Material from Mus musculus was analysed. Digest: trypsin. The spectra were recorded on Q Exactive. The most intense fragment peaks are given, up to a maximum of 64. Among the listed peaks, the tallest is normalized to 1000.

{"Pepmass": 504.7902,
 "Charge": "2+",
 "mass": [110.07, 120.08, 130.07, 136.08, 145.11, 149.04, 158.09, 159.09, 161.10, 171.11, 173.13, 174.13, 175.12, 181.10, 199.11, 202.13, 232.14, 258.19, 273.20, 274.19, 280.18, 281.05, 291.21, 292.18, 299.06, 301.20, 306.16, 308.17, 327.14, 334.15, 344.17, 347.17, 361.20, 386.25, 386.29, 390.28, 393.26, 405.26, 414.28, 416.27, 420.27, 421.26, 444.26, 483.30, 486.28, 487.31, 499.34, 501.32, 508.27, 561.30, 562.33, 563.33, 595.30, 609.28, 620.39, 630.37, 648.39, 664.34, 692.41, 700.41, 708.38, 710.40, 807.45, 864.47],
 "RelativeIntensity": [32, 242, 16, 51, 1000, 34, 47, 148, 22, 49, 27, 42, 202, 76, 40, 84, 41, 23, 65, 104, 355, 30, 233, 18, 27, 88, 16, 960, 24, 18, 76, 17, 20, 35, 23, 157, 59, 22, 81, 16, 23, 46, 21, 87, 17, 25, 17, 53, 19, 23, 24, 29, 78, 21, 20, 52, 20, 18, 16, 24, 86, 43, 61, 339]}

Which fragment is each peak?
tag ion (145.11); a(1) (174.13); b(1) (202.13); a(2) (273.20); y(1)-NH3 (274.19); y(1) (291.21); b(2) (301.20); a(3) (386.29); b(3) (414.28); b(4)-H2O (483.30); b(4) (501.32); y(3) (508.27); y(4) (595.30); y(5) (708.38); y(6) (807.45)

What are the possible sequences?
- (itraq4)-GVLSGC(cam)K(itraq4), probability 98%

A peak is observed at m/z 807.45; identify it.
m/z 807.45 is y(6): the last 6 residues (VLSGCK), charge 1+.

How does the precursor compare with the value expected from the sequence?
Calculated m/z 504.7911 implies an error of -1.9 ppm.

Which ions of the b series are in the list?
b1, b2, b3 and b4.